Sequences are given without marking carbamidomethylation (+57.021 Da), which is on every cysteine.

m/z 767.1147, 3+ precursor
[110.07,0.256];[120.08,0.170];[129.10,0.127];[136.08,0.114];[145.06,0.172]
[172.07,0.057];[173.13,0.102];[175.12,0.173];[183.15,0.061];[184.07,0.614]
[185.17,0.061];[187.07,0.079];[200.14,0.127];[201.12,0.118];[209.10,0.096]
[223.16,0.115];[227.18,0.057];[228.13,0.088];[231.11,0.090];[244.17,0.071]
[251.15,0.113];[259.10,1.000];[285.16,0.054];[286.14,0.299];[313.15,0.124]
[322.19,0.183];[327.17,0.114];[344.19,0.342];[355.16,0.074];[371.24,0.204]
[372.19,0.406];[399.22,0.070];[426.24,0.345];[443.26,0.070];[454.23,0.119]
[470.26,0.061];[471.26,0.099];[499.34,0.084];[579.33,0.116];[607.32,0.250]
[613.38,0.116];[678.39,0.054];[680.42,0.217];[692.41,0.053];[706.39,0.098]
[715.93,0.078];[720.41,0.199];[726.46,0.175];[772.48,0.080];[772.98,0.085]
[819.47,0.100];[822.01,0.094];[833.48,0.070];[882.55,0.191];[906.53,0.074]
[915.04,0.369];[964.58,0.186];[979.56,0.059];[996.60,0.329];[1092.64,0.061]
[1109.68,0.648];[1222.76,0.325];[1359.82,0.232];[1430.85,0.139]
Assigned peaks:
- 175.12: y1 +R
- 371.24: y3 +PV
- 499.34: y4 +K
- 613.38: y5 +N
- 726.46: y6 +I
- 882.55: y8 +GV
- 996.60: y9 +N
- 1109.68: y10 +L
- 1222.76: y11 +I
- 1359.82: y12 +H
- 680.42: y12^2
- 1430.85: y13 +A
- 715.93: y13^2
- 772.48: y14^2 +L
- 822.01: y15^2 +V
- 915.04: y17^2 +GE
- 964.58: y18^2 +V
- 145.06: b2 +SG
- 259.10: b3 +N
- 372.19: b4 +L
- 471.26: b5 +V
- 979.56: y9-17
- 906.53: y17-17^2
- 355.16: b4-17
- 454.23: b5-17
- 231.11: a3
- 344.19: a4
- 443.26: a5
- 172.07: int. GN
- 187.07: int. GE
- 200.14: int. NL-28
- 209.10: int. AH
- 223.16: int. HI-28
- 227.18: int. IL
- 228.13: int. NL
- 251.15: int. HI
- 285.16: int. GNL
- 286.14: int. VGE
- 322.19: int. LAH
- 399.22: int. LVGE
- 110.07: Imm-H
- 772.98: y14^2 iso1
Putative peptide: SGNLVGEVLAHILNGVINKPVR
Probability: 0.99
Could also be: none found
Explained intensity: 72%; Bond coverage: 17 of 21; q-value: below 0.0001; Source protein: Annexin ANXC4 (NCU02139, Q7SE37); Position in protein: 659-680; Precursor neutral mass: 2298.322 Da; Order not shown by the fragments: S1-G2, G6-E7, G15-V16, P20-V21

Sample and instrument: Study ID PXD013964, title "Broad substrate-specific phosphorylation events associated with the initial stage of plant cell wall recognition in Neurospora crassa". The sample was obtained from Neurospora crassa. The sample: strain: FGSC 2489; genotype: wild type; medium: Vogel's salts, pre-grown on 2% sucrose; treatment: cellobiose; dose: 0.5%; time: 2 minute. Digestion of the proteins employed trypsin. Instrument | Q Exactive.